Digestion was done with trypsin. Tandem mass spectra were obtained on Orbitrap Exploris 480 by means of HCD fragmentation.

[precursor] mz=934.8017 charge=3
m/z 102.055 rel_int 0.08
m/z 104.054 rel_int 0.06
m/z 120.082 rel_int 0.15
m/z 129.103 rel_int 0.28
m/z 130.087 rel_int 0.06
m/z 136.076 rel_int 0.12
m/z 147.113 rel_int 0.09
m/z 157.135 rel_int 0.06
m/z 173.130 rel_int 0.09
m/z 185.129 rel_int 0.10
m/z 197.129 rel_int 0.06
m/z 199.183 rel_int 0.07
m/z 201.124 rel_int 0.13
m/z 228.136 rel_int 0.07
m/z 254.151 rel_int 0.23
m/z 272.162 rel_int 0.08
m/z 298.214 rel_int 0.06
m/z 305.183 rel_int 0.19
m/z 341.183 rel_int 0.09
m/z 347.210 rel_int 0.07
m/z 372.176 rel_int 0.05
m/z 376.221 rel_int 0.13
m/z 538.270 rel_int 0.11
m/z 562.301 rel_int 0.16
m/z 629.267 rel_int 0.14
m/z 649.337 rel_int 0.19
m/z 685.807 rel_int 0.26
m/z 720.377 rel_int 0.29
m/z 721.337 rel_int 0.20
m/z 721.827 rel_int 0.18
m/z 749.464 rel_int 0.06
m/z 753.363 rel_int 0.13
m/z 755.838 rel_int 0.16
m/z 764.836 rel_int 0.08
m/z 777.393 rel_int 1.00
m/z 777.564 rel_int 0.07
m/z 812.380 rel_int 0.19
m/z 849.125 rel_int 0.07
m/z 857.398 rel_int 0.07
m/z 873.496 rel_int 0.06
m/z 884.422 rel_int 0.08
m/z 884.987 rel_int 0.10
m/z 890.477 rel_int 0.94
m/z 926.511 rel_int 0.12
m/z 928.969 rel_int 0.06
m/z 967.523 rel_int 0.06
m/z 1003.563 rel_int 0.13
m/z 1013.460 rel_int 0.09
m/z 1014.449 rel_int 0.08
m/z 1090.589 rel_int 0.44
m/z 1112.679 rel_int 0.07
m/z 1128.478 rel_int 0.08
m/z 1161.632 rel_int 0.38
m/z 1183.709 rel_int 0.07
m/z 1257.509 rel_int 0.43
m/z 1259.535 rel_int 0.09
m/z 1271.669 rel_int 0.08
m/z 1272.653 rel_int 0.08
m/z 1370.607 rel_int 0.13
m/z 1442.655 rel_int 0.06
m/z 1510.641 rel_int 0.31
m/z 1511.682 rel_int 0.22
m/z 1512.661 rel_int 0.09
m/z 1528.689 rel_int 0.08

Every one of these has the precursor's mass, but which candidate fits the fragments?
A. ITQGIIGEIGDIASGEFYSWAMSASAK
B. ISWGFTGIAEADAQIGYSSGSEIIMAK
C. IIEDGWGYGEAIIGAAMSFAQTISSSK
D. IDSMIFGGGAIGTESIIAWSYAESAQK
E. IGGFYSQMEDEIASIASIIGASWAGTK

E fits best. Number of matched b and y ions: 3 for A, 2 for B, 1 for C, 1 for D and 18 for E.

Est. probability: 99%
Fragment annotation: 102.06 is immonium E | 104.05 is immonium M | 120.08 is immonium F | 129.10 is y(1)-H2O | 130.09 is y(1)-NH3 | 136.08 is immonium Y | 147.11 is y(1) | 157.14 is internal IA-CO | 173.13 is internal SI-CO | 185.13 is internal IA | 201.12 is internal SI | 228.14 is b(3) | 254.15 is internal IAS-H2O | 272.16 is internal IAS | 305.18 is y(3) | 376.22 is y(4) | 538.27 is b(5) | 562.30 is y(5) | 649.34 is y(6) | 720.38 is y(7) | 753.36 is b(7) | 777.39 is y(8) | 890.48 is y(9) | 1003.56 is y(10) | 1013.46 is b(9) | 1090.59 is y(11) | 1128.48 is b(10) | 1161.63 is y(12) | 1257.51 is b(11) | 1370.61 is b(12) | 1510.64 is b(14)-H2O | 1528.69 is b(14)